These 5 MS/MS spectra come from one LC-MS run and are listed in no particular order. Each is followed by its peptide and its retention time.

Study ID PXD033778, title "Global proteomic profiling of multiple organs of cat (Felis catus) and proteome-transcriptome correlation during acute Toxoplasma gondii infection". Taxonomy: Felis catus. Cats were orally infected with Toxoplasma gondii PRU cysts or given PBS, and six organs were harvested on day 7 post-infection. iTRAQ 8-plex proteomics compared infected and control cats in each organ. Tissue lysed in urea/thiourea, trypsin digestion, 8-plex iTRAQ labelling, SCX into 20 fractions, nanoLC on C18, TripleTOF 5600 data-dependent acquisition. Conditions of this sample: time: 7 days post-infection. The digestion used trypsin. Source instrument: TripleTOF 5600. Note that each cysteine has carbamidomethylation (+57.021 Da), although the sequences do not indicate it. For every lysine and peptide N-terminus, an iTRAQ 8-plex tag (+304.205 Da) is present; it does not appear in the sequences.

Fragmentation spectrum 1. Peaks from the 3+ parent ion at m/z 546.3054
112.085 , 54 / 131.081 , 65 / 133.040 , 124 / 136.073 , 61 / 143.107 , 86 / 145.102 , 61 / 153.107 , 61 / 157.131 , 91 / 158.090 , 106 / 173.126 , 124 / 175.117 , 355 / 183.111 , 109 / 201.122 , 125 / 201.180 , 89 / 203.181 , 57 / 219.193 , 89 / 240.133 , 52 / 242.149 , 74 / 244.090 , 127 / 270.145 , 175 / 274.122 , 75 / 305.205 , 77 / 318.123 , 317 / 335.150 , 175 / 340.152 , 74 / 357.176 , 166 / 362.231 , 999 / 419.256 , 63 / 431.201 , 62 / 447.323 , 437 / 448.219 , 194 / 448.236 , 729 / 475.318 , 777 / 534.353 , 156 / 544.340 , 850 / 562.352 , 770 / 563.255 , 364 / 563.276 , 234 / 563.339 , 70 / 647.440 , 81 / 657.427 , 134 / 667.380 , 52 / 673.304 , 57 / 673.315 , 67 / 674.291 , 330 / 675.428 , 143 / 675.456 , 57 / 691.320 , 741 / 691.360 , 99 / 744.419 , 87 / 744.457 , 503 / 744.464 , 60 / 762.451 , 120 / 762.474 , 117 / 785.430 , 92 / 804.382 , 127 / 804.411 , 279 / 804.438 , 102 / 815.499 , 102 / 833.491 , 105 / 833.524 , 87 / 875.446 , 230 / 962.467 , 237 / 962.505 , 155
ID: GLSLSALQDLCR (near certain)
Annotation:
112.085 , 54 immonium R-NH3 / 131.081 , 65 ? / 133.040 , 124 ? / 136.073 , 61 ? / 143.107 , 86 ? / 145.102 , 61 ? / 153.107 , 61 ? / 157.131 , 91 ? / 158.090 , 106 y1-NH3+ / 173.126 , 124 ? / 175.117 , 355 y1+ / 183.111 , 109 internal LS-H2O / 201.122 , 125 internal LS / 201.180 , 89 ? / 203.181 , 57 ? / 219.193 , 89 ? / 240.133 , 52 ? / 242.149 , 74 internal LQ / 244.090 , 127 internal QD / 270.145 , 175 ? / 274.122 , 75 internal LC / 305.205 , 77 ? / 318.123 , 317 y2-NH3+ / 335.150 , 175 y2+ / 340.152 , 74 ? / 357.176 , 166 internal LQD / 362.231 , 999 b1+ / 419.256 , 63 ? / 431.201 , 62 y3-NH3+ / 447.323 , 437 a2+ / 448.219 , 194 ? / 448.236 , 729 y3+ / 475.318 , 777 b2+ / 534.353 , 156 a3+ / 544.340 , 850 b3-H2O+ / 562.352 , 770 b3+ / 563.255 , 364 y4+ / 563.276 , 234 ? / 563.339 , 70 ? / 647.440 , 81 a4+ / 657.427 , 134 b4-H2O+ / 667.380 , 52 ? / 673.304 , 57 y5-H2O+ / 673.315 , 67 ? / 674.291 , 330 y5-NH3+ / 675.428 , 143 b4+ / 675.456 , 57 ? / 691.320 , 741 y5+ / 691.360 , 99 ? / 744.419 , 87 ? / 744.457 , 503 b5-H2O+ / 744.464 , 60 ? / 762.451 , 120 ? / 762.474 , 117 b5+ / 785.430 , 92 ? / 804.382 , 127 ? / 804.411 , 279 y6+ / 804.438 , 102 ? / 815.499 , 102 b6-H2O+ / 833.491 , 105 b6+ / 833.524 , 87 ? / 875.446 , 230 y7+ / 962.467 , 237 y8+ / 962.505 , 155 ?
Retention time: 40.0 min

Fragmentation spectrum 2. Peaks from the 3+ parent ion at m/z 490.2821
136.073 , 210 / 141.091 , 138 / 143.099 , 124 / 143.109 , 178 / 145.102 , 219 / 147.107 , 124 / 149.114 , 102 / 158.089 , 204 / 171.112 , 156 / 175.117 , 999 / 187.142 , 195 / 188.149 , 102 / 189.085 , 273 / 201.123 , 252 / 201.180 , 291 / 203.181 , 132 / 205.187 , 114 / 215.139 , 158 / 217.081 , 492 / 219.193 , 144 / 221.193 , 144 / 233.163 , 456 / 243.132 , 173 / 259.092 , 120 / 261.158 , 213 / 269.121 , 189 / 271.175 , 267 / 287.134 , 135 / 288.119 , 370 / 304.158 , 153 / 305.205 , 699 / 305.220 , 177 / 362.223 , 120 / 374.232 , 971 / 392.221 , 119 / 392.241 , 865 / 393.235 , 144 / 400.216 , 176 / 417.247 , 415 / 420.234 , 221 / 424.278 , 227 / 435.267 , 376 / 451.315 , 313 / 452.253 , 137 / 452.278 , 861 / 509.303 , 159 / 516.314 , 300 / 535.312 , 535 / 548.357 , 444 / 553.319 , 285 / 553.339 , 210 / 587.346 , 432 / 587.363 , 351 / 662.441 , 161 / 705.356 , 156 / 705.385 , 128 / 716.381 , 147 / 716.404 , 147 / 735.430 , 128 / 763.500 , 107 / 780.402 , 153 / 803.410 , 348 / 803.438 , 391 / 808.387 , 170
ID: FTISEAVLER (near certain)
Annotation:
136.073 , 210 ? / 141.091 , 138 ? / 143.099 , 124 ? / 143.109 , 178 ? / 145.102 , 219 ? / 147.107 , 124 ? / 149.114 , 102 ? / 158.089 , 204 y1-NH3+ / 171.112 , 156 ? / 175.117 , 999 y1+ / 187.142 , 195 ? / 188.149 , 102 ? / 189.085 , 273 ? / 201.123 , 252 ? / 201.180 , 291 ? / 203.181 , 132 ? / 205.187 , 114 ? / 215.139 , 158 ? / 217.081 , 492 ? / 219.193 , 144 ? / 221.193 , 144 ? / 233.163 , 456 ? / 243.132 , 173 ? / 259.092 , 120 ? / 261.158 , 213 ? / 269.121 , 189 ? / 271.175 , 267 ? / 287.134 , 135 y2-NH3+ / 288.119 , 370 internal SEA / 304.158 , 153 y2+ / 305.205 , 699 ? / 305.220 , 177 ? / 362.223 , 120 ? / 374.232 , 971 ? / 392.221 , 119 ? / 392.241 , 865 ? / 393.235 , 144 ? / 400.216 , 176 y3-NH3+ / 417.247 , 415 y3+ / 420.234 , 221 ? / 424.278 , 227 a1+ / 435.267 , 376 ? / 451.315 , 313 ? / 452.253 , 137 ? / 452.278 , 861 b1+ / 509.303 , 159 ? / 516.314 , 300 y4+ / 535.312 , 535 b2-H2O+ / 548.357 , 444 ? / 553.319 , 285 b2+ / 553.339 , 210 ? / 587.346 , 432 y5+ / 587.363 , 351 ? / 662.441 , 161 ? / 705.356 , 156 ? / 705.385 , 128 ? / 716.381 , 147 ? / 716.404 , 147 y6+ / 735.430 , 128 b4-H2O+ / 763.500 , 107 ? / 780.402 , 153 ? / 803.410 , 348 ? / 803.438 , 391 y7+ / 808.387 , 170 ?
Retention time: 37.7 min

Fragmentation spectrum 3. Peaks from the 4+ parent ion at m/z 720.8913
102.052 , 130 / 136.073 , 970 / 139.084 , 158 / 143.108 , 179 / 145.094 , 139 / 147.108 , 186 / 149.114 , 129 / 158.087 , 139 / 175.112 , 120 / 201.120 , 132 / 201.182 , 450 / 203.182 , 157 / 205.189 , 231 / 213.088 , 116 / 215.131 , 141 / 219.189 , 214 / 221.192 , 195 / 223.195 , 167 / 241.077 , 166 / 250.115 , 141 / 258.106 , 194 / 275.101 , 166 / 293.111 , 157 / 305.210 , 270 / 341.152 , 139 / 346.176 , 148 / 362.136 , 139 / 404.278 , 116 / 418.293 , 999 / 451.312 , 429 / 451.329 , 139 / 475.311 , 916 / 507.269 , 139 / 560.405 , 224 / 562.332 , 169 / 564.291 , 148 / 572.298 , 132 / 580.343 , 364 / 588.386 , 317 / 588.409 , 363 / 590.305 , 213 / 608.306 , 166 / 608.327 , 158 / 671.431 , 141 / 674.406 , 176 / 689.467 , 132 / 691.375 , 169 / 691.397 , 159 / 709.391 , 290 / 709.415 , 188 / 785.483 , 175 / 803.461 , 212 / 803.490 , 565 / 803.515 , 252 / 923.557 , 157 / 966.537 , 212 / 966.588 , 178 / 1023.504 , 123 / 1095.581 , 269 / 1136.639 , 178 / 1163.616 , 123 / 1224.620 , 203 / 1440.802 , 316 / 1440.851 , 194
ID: IGITNYEEYSLIQETIEEK (near certain)
Annotation:
102.052 , 130 ? / 136.073 , 970 immonium Y / 139.084 , 158 ? / 143.108 , 179 ? / 145.094 , 139 ? / 147.108 , 186 ? / 149.114 , 129 ? / 158.087 , 139 ? / 175.112 , 120 ? / 201.120 , 132 ? / 201.182 , 450 ? / 203.182 , 157 ? / 205.189 , 231 ? / 213.088 , 116 ? / 215.131 , 141 ? / 219.189 , 214 ? / 221.192 , 195 ? / 223.195 , 167 ? / 241.077 , 166 ? / 250.115 , 141 ? / 258.106 , 194 ? / 275.101 , 166 ? / 293.111 , 157 ? / 305.210 , 270 intact tag / 341.152 , 139 ? / 346.176 , 148 ? / 362.136 , 139 ? / 404.278 , 116 ? / 418.293 , 999 b1+ / 451.312 , 429 y1+ / 451.329 , 139 ? / 475.311 , 916 b2+ / 507.269 , 139 ? / 560.405 , 224 a3+ / 562.332 , 169 ? / 564.291 , 148 ? / 572.298 , 132 ? / 580.343 , 364 y2+ / 588.386 , 317 ? / 588.409 , 363 b3+ / 590.305 , 213 ? / 608.306 , 166 ? / 608.327 , 158 ? / 671.431 , 141 b4-H2O+ / 674.406 , 176 ? / 689.467 , 132 ? / 691.375 , 169 ? / 691.397 , 159 y3-H2O+ / 709.391 , 290 y3+ / 709.415 , 188 ? / 785.483 , 175 b5-H2O+ / 803.461 , 212 ? / 803.490 , 565 b5+ / 803.515 , 252 ? / 923.557 , 157 ? / 966.537 , 212 b6+ / 966.588 , 178 ? / 1023.504 , 123 ? / 1095.581 , 269 b7+ / 1136.639 , 178 ? / 1163.616 , 123 y7-NH3+ / 1224.620 , 203 b8+ / 1440.802 , 316 ? / 1440.851 , 194 ?
Retention time: 48.0 min

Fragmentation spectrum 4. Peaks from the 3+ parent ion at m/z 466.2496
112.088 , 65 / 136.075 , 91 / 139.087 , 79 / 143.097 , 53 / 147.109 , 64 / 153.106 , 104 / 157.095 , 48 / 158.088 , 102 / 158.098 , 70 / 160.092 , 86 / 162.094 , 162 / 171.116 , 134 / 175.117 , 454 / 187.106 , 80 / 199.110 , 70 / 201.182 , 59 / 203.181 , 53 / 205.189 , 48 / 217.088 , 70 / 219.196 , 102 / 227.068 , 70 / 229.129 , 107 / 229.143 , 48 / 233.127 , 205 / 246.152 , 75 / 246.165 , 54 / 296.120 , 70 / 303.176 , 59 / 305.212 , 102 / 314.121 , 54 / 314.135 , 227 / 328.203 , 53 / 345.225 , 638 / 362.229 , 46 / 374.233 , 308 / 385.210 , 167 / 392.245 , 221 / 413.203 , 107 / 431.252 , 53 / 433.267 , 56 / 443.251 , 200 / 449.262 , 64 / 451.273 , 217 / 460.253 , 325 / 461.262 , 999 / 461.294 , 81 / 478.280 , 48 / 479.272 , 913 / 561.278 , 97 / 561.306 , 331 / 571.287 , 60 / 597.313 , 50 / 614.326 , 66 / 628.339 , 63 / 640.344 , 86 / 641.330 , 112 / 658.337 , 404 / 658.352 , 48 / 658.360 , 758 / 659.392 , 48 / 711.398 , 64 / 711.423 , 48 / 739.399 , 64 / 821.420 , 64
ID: SSPYPTDVAR (near certain)
Annotation:
112.088 , 65 immonium R-NH3 / 136.075 , 91 immonium Y / 139.087 , 79 ? / 143.097 , 53 ? / 147.109 , 64 ? / 153.106 , 104 ? / 157.095 , 48 ? / 158.088 , 102 ? / 158.098 , 70 ? / 160.092 , 86 ? / 162.094 , 162 ? / 171.116 , 134 ? / 175.117 , 454 y1+ / 187.106 , 80 ? / 199.110 , 70 internal PT / 201.182 , 59 ? / 203.181 , 53 ? / 205.189 , 48 ? / 217.088 , 70 ? / 219.196 , 102 ? / 227.068 , 70 ? / 229.129 , 107 y2-NH3+ / 229.143 , 48 ? / 233.127 , 205 ? / 246.152 , 75 y2+ / 246.165 , 54 ? / 296.120 , 70 ? / 303.176 , 59 ? / 305.212 , 102 intact tag / 314.121 , 54 ? / 314.135 , 227 internal PTD / 328.203 , 53 y3-NH3+ / 345.225 , 638 y3+ / 362.229 , 46 ? / 374.233 , 308 ? / 385.210 , 167 ? / 392.245 , 221 b1+ / 413.203 , 107 internal PTDV / 431.252 , 53 ? / 433.267 , 56 ? / 443.251 , 200 ? / 449.262 , 64 ? / 451.273 , 217 a2+ / 460.253 , 325 y4+ / 461.262 , 999 b2-H2O+ / 461.294 , 81 ? / 478.280 , 48 ? / 479.272 , 913 b2+ / 561.278 , 97 ? / 561.306 , 331 y5+ / 571.287 , 60 ? / 597.313 , 50 ? / 614.326 , 66 ? / 628.339 , 63 ? / 640.344 , 86 y6-H2O+ / 641.330 , 112 y6-NH3+ / 658.337 , 404 ? / 658.352 , 48 y6+ / 658.360 , 758 ? / 659.392 , 48 ? / 711.398 , 64 a4+ / 711.423 , 48 ? / 739.399 , 64 b4+ / 821.420 , 64 y7+
Retention time: 18.9 min

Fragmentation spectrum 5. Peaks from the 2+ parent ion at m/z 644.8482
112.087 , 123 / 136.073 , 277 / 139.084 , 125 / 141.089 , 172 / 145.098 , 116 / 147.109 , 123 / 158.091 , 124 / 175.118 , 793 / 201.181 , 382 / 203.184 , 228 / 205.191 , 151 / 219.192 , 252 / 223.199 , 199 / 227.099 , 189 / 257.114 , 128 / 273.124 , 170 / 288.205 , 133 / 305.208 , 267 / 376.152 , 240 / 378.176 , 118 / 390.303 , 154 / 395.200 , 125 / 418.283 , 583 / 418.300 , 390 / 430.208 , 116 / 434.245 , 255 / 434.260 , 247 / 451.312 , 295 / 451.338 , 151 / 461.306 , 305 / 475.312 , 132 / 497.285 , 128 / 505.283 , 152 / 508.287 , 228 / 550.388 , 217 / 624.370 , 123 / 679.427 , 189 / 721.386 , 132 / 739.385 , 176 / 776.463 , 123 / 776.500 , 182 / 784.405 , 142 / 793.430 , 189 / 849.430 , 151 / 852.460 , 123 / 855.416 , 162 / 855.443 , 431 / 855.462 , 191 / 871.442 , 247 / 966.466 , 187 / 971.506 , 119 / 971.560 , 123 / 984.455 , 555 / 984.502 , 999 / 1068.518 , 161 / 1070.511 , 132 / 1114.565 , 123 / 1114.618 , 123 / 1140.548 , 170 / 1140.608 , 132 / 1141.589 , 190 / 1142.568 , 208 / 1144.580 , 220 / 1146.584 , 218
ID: EAFSLFDR (very likely)
Annotation:
112.087 , 123 immonium R-NH3 / 136.073 , 277 ? / 139.084 , 125 ? / 141.089 , 172 ? / 145.098 , 116 ? / 147.109 , 123 ? / 158.091 , 124 y1-NH3+ / 175.118 , 793 y1+ / 201.181 , 382 ? / 203.184 , 228 ? / 205.191 , 151 ? / 219.192 , 252 ? / 223.199 , 199 ? / 227.099 , 189 ? / 257.114 , 128 ? / 273.124 , 170 y2-NH3+ / 288.205 , 133 ? / 305.208 , 267 intact tag / 376.152 , 240 ? / 378.176 , 118 ? / 390.303 , 154 ? / 395.200 , 125 ? / 418.283 , 583 ? / 418.300 , 390 ? / 430.208 , 116 ? / 434.245 , 255 ? / 434.260 , 247 b1+ / 451.312 , 295 ? / 451.338 , 151 ? / 461.306 , 305 ? / 475.312 , 132 ? / 497.285 , 128 ? / 505.283 , 152 b2+ / 508.287 , 228 ? / 550.388 , 217 ? / 624.370 , 123 a3+ / 679.427 , 189 ? / 721.386 , 132 b4-H2O+ / 739.385 , 176 b4+ / 776.463 , 123 ? / 776.500 , 182 ? / 784.405 , 142 y6+ / 793.430 , 189 ? / 849.430 , 151 ? / 852.460 , 123 b5+ / 855.416 , 162 ? / 855.443 , 431 y7+ / 855.462 , 191 ? / 871.442 , 247 ? / 966.466 , 187 ? / 971.506 , 119 ? / 971.560 , 123 ? / 984.455 , 555 ? / 984.502 , 999 ? / 1068.518 , 161 ? / 1070.511 , 132 ? / 1114.565 , 123 b7+ / 1114.618 , 123 ? / 1140.548 , 170 ? / 1140.608 , 132 ? / 1141.589 , 190 ? / 1142.568 , 208 ? / 1144.580 , 220 ? / 1146.584 , 218 ?
Retention time: 38.5 min